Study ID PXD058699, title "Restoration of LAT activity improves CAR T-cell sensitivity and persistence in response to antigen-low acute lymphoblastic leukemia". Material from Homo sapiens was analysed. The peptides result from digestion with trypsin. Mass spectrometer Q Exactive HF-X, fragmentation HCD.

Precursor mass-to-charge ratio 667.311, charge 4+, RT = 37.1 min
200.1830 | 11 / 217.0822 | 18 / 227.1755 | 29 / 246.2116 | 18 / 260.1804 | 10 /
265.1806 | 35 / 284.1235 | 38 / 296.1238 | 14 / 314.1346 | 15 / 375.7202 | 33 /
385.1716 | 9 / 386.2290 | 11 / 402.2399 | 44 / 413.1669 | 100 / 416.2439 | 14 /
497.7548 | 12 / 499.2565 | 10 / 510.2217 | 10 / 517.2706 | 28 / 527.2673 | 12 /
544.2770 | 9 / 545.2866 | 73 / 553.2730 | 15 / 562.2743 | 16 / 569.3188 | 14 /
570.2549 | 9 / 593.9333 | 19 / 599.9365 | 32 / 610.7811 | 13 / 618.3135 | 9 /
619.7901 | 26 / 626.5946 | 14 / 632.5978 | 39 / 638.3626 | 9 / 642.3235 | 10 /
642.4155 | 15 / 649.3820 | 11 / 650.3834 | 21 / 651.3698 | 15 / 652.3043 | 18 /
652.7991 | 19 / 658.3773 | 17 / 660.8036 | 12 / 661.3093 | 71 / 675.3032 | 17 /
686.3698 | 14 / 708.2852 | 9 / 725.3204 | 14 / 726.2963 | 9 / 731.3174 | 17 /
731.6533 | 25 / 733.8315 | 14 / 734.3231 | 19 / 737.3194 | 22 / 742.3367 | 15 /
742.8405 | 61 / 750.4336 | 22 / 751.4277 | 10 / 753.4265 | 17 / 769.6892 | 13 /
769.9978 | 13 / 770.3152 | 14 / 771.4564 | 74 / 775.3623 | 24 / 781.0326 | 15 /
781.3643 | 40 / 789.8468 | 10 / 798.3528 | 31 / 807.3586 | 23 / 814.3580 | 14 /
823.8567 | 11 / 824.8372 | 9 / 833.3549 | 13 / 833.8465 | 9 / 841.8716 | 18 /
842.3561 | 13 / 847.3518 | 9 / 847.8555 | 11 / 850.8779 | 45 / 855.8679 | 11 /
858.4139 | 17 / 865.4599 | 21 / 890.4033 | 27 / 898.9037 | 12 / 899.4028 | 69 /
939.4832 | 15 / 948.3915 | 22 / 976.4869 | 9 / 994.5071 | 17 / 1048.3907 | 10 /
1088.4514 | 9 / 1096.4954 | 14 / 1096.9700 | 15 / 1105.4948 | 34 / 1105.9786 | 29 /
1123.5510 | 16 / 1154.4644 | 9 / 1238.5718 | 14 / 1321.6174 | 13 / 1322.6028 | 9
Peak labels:
217.0822 internal SE
227.1755 b2
246.2116 internal LK[Label:2H(4)]
265.1806 y2
284.1235 internal PGE
296.1238 internal EPS-H2O
314.1346 internal EPS
375.7202 y6^2
386.2290 b7^2
402.2399 y3
413.1669 internal PGEE
416.2439 internal K[Label:2H(4)]PGE
497.7548 y8^2
499.2565 y4-H2O
510.2217 internal PGEEP
517.2706 y4
553.2730 y9-H2O^2
562.2743 y9^2
610.7811 y10-H2O^2
619.7901 y10^2
632.5978 y15^3
642.4155 b6
649.3820 y5
661.3093 y11-H3PO4^2
742.8405 y12-H3PO4^2
750.4336 y6
771.4564 b7
807.3586 y13-H3PO4^2
847.3518 y13-H2O^2
847.8555 y13-H2O^2+i
850.8779 y14-H3PO4^2
865.4599 y7
899.4028 y15-H3PO4^2
948.3915 y15^2
976.4869 y8-H2O
994.5071 y8
1123.5510 y9
1154.4644 y19^2
1238.5718 y10
1321.6174 y11-H3PO4
Top hit: LLK[Label:2H(4)]PGEEPSEYT[Phospho]DEEDTK[Label:2H(4)]DHNK[Label:2H(4)]
Reliability: secure, 99%
Chemical formula: C109H157[2H]12N28O47P
Intensity explained: 52%
Bonds covered: 13 of 21